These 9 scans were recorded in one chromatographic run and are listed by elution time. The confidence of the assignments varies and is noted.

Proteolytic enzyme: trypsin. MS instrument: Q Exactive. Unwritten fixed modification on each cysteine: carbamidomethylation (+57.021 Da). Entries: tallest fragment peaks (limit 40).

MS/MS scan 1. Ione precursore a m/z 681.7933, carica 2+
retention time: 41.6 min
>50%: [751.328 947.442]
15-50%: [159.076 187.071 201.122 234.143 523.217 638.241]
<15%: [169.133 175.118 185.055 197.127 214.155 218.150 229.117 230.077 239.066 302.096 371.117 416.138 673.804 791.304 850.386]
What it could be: no peptide assigned

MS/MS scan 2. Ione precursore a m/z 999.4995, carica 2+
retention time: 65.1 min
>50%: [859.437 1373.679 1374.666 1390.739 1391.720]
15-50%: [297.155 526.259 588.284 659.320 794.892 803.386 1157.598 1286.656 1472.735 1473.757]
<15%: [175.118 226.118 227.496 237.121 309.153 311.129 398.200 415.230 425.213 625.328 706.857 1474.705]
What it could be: no peptide assigned

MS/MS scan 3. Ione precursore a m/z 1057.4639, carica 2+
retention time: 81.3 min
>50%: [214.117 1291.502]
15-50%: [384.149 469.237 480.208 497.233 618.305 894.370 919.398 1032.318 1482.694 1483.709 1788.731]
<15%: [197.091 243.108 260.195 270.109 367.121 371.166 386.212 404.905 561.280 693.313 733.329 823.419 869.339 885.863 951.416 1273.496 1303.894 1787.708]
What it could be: no peptide assigned

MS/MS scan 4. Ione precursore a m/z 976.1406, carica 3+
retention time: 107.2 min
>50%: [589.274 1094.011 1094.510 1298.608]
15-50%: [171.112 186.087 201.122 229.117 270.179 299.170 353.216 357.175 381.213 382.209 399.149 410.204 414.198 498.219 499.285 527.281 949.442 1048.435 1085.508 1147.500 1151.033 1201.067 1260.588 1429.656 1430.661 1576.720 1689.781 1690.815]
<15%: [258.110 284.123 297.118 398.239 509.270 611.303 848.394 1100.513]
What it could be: none found

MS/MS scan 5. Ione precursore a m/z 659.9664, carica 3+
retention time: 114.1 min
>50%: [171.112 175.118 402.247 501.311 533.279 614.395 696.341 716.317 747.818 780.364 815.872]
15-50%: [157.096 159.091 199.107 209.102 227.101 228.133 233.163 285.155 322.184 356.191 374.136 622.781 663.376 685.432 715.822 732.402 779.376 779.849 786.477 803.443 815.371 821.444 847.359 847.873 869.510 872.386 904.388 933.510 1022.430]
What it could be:
- GLNAQWTDGGLM[Oxidation]YGGPFR, carrying a sodium ion in place of a proton (+21.982 Da) at an undetermined site: 90%
Fragment matches:
  159.09 immonium W
  171.11 b2
  175.12 y1
  228.13 int. GGL
  285.16 b3
  322.18 y2
  356.19 b4
  533.28 y5
  696.34 y6
  715.82 y13-CH4SO(2+)
  747.82 y13(2+)
  779.38 y7-CH4SO
  815.37 y15-CH4SO(2+)
  815.87 y15-CH4SO(2+) M+1
  847.36 y15(2+)
  872.39 y16-CH4SO(2+)
  904.39 y16(2+)
  1022.43 b10

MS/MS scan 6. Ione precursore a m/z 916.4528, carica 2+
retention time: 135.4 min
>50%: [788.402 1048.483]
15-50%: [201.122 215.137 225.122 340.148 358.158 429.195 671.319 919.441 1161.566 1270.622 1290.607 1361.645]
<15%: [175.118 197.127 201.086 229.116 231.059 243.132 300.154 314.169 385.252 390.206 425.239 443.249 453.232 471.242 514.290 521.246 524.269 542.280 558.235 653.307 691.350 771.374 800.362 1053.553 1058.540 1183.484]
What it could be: no peptide assigned

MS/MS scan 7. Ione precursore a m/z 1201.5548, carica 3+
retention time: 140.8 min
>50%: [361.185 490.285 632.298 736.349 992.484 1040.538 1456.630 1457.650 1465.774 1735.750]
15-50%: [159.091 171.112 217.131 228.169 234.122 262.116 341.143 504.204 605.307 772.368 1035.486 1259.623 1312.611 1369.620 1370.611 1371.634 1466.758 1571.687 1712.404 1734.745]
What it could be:
- NFVKPDQYPFTSAAGLEYDSGNYDALMDTLEK with an M+3 precursor: 90%
Fragment matches:
  171.11 int. GL
  228.17 int. VK
  234.12 a2
  262.12 b2
  341.14 int. PDQ
  361.19 b3
  490.29 y4
  504.20 int. PDQY
  605.31 y5
  736.35 y6
  992.48 b8
  1035.49 y9
  1312.61 y11
  1369.62 y12
  1370.61 y12 M+1
  1456.63 y13
  1571.69 y14
  1734.75 y15
  1735.75 y15 M+1

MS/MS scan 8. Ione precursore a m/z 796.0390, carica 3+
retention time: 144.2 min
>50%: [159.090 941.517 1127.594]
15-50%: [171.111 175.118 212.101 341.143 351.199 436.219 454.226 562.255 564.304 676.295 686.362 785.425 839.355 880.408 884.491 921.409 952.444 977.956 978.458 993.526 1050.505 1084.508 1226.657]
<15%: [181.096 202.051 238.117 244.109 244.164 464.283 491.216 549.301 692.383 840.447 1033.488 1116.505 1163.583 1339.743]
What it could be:
- AM[Oxidation]GGVLLIDEAYYLYNASNDR with a sodium ion in place of a proton (+21.982 Da) (unlocalised): 40%
- something unlisted: 60%
Fragment matches:
  175.12 y1
  212.10 b3-CH4SO
  491.22 y4
  562.26 y5
  676.30 y6
  839.36 y7
  921.41 y15(2+)
  952.44 y8
  977.96 y16(2+)
  978.46 y16(2+) M+1
  1084.51 y19(2+)

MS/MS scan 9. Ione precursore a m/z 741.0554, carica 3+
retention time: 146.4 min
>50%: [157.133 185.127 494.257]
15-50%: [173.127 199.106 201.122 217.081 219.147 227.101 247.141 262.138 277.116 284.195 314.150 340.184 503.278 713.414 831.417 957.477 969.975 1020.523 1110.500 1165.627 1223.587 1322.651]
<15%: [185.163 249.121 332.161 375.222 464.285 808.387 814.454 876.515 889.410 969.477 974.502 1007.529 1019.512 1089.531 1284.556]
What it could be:
- ALVFEPELVLMDEPLGALDK and a sodium ion in place of a proton (+21.982 Da), position not fixed by the fragments: 90%
Fragment matches:
  157.13 a2
  185.13 b2
  199.11 int. EP-CO
  219.15 int. VF-CO
  227.10 int. EP
  247.14 int. VF
  249.12 int. FE-CO
  262.14 y2
  277.12 int. FE
  284.20 b3
  340.18 int. PEL
  375.22 y3
  503.28 y5
  713.41 y7
  831.42 y15(2+)
  969.48 y17(2+)
  969.98 y17(2+) M+1
  1110.50 y10
  1223.59 y11
  1322.65 y12